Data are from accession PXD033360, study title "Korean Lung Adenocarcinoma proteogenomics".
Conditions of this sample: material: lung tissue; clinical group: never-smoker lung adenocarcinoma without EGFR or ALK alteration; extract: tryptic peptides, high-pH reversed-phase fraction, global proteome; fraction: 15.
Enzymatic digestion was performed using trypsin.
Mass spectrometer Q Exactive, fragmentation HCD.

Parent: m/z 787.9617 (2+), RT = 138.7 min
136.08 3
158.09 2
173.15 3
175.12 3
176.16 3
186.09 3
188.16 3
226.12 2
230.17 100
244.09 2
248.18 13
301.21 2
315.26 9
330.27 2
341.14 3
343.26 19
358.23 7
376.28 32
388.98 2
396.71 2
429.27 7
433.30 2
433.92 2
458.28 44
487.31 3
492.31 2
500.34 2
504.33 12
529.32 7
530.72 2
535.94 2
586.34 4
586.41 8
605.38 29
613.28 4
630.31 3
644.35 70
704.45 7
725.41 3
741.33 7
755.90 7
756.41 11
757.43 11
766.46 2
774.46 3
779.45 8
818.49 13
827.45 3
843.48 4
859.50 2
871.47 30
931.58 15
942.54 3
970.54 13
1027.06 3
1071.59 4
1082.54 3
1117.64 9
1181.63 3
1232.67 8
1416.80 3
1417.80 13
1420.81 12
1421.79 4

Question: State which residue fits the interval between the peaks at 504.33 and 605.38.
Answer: Measured gap 101.05 versus residue mass 101.05: a match to threonine (T).

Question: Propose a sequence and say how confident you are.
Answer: (+229.16)-IDADINVTQK(+229.16)
ID confidence: 99%
Runners-up: none found

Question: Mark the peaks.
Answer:
230.17,intact tag
644.35,b4
458.28,b2
376.28,y1
871.47,b6
605.38,y3
343.26,b1
931.58,y6
818.49,y5
970.54,b7
504.33,y2
757.43,b5
315.26,a1
1117.64,y8
1232.67,y9
779.45,precursor-NH3²⁺
704.45,y4
529.32,b3
843.48,a6
1071.59,b8
942.54,a7
487.31,y2-NH3
1181.63,b9-H2O